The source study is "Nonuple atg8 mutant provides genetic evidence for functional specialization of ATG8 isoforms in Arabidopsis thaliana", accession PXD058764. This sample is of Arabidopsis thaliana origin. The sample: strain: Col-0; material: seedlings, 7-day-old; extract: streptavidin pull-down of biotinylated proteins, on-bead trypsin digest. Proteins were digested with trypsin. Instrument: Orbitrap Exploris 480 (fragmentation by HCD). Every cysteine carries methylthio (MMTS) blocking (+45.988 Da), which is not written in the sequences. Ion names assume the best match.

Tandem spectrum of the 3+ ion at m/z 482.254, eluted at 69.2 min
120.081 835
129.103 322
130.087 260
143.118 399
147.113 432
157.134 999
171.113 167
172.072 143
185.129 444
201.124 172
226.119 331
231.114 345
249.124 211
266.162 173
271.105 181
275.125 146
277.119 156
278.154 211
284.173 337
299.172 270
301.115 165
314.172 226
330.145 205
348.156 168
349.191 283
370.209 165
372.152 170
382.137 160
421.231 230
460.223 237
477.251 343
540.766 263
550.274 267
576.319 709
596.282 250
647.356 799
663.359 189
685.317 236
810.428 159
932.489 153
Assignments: 129.103 (y_1-H2O); 130.087 (y_1-NH3); 143.118 (int AV-CO); 147.113 (y_1); 157.134 (a_2); 171.113 (int AV); 185.129 (b_2); 278.154 (y_2); 299.172 (int AVQ); 301.115 (int GAGD); 314.172 (b_3); 349.191 (y_3); 370.209 (int AVQA); 460.223 (y_4-NH3); 477.251 (y_4); 576.319 (y_5); 647.356 (y_6); 685.317 (b_8); 932.489 (y_9)
Candidate peptides:
* AIEAGAGDLAVQAMK (0.99)
Modified residues: none
Formula: C61H105N17O21S
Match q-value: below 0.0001
Precursor neutral mass: 1443.740 Da